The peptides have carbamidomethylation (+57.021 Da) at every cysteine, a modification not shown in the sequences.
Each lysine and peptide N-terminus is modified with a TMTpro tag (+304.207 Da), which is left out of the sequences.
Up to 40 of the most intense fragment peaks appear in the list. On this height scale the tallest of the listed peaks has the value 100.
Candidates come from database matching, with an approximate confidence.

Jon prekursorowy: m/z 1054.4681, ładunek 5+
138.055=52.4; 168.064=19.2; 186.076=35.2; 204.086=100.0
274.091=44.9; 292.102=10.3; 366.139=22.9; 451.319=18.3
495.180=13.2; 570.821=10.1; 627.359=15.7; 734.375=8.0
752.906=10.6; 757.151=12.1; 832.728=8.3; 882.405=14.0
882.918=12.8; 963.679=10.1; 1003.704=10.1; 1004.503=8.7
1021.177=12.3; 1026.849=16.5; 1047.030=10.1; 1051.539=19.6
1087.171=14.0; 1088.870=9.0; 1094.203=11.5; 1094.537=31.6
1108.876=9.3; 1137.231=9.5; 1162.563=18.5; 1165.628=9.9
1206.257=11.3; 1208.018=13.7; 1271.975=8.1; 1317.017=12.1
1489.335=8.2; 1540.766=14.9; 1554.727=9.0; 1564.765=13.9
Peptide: unassigned

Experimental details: Species sampled: Homo sapiens. Protein digestion was performed with trypsin. Tandem mass spectra were obtained on Orbitrap Astral by means of HCD fragmentation.